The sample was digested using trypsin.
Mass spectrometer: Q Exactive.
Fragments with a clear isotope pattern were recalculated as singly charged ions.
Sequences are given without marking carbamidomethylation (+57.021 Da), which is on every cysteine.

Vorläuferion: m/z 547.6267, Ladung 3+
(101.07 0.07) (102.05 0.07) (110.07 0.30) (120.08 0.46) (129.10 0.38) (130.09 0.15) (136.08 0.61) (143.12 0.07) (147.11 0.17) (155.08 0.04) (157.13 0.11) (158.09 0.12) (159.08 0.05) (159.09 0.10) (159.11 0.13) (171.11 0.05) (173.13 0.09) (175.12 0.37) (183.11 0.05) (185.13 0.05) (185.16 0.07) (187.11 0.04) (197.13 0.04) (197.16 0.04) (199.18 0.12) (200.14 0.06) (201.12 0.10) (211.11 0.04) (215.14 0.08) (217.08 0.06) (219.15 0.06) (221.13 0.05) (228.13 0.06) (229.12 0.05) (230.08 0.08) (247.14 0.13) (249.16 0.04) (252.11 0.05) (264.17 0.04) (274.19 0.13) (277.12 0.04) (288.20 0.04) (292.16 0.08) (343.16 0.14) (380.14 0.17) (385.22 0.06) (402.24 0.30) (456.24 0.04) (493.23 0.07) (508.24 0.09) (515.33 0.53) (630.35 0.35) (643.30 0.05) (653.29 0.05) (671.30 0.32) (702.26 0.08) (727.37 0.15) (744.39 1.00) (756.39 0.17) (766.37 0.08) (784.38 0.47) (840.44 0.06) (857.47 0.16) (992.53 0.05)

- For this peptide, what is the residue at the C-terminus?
  The residue is arginine (R).

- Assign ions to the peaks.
  175.12 [y1], 274.19 [y2], 402.24 [y3], 515.33 [y4], 630.35 [y5], 744.39 [y6], 857.47 [y7], 292.16 [b2], 508.24 [b4], 671.30 [b5], 784.38 [b6], 158.09 [y1-NH3], 385.22 [y3-NH3], 727.37 [y6-NH3], 653.29 [b5-H2O], 766.37 [b6-H2O], 264.17 [a2], 756.39 [a6], 200.14 [int(IN-CO)], 201.12 [int(DL-CO)], 217.08 [int(SE)], 228.13 [int(IN)], 229.12 [int(DL)], 230.08 [int(ND)], 343.16 [int(IND)], 380.14 [int(YSE)], 456.24 [int(LIND)], 493.23 [int(SEYL)], 101.07 [immonium Q], 102.05 [immonium E], 136.08 [immonium Y]

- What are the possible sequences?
  KYSEYLINDLQVR (confidence 99%)

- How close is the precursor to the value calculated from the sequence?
  Calc. m/z 547.6263, error +0.8 ppm.

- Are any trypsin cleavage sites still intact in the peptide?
  1 (after K1).

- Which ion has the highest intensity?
  The peak at m/z 744.39 comes from y6, that is, the last 6 residues (NDLQVR), charge 1+.